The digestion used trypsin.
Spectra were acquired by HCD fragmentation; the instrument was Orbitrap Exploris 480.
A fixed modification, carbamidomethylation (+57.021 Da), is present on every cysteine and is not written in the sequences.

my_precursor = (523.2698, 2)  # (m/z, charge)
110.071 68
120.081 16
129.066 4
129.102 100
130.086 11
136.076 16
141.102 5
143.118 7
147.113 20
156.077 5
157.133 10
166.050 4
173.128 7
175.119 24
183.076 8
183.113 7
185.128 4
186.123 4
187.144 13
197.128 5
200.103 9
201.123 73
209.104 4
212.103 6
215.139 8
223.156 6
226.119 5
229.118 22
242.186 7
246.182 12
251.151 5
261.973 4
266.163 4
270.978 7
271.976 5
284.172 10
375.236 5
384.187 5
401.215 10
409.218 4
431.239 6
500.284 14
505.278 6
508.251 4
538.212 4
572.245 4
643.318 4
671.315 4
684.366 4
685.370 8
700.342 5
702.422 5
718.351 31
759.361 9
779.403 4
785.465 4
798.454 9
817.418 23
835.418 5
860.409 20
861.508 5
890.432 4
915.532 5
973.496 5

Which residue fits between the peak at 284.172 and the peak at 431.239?
Taking the difference yields 147.067, in agreement with phenylalanine (F), residue mass 147.068.

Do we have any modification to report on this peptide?
No modification to report.

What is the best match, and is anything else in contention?
DIVGTEFHK - secure

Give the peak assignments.
y(1)-18 (129.102), a(2) (201.123), immonium H (110.071), y(6) (718.351), y(7) (817.418), b(2) (229.118), y(1) (147.113), immonium F (120.081), y(1)-17 (130.086), y(2) (284.172), y(3) (431.239), y(6)-18 (700.342), y(2)-18 (266.163), y(7)^2 (409.218), y(5)-18 (643.318)

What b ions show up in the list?
b2.

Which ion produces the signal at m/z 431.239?
It is y(3) at m/z 431.239: the last 3 residues (FHK), charge 1+.

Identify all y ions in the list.
y1, y2, y3, y6 and y7.

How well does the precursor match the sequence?
The error is +1.0 ppm, given a calculated m/z of 523.2693.